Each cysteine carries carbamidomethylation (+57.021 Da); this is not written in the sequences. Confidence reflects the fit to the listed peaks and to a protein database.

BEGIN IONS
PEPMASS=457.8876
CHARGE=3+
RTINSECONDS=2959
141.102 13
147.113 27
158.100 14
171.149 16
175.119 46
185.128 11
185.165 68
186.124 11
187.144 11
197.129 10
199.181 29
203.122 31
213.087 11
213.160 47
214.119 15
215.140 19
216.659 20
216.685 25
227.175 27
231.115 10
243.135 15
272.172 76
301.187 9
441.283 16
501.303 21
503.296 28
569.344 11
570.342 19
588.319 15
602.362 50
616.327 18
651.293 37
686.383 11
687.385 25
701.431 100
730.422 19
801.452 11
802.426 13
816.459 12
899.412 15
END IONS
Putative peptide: MVLETFGGD(-h2o)GHAR
Confidence: very low
Next best: none in contention
Precursor neutral mass: 1370.641 Da
Matched peaks:
175.119,y1
651.293,y7
203.122,a2
899.412,y9
231.115,b2

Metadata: The sample derives from Bos taurus. For digestion, trypsin was used. Acquisition details: instrument Q Exactive, fragmentation HCD.